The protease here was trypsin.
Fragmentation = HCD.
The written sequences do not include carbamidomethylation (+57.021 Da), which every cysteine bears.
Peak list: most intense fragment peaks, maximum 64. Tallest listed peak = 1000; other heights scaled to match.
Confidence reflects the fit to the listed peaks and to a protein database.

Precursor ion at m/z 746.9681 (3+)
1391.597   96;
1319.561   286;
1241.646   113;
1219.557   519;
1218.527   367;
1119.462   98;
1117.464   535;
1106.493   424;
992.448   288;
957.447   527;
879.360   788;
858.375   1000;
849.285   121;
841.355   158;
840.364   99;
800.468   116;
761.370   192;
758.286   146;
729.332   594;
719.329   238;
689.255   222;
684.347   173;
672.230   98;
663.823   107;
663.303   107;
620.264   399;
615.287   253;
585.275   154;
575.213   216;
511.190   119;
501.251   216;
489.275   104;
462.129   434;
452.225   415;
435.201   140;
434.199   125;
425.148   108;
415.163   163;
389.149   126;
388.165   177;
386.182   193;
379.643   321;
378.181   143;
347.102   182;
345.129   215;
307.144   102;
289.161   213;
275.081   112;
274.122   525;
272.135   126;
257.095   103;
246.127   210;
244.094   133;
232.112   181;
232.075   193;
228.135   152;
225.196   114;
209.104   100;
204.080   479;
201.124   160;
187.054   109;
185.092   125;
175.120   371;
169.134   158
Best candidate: CADDLNCATTCVENYYNR
ID confidence: confident, 99%
Alternatives: n/a
Mods: only the fixed ones
Molecular formula: C89H135N27O35S3
Precursor mass error: +2.2 ppm
Matched intensity: 51%
Annotation: y1 175.12 | a2 204.08 | LN internal 228.14 | b2 232.08 | EN internal 244.09 | y2-NH3 272.14 | NC internal 275.08 | y2 289.16 | b3 347.10 | LNC internal 388.17 | CVE internal 389.15 | y3-NH3 435.20 | y3 452.23 | b4 462.13 | b5 575.21 | y4 615.29 | b6-NH3 672.23 | b6 689.26 | y5 729.33 | y6-H2O 840.36 | y6-NH3 841.36 | b7 849.29 | y6 858.38 | y7 957.45 | y8 1117.46 | y9 1218.53 | y10 1319.56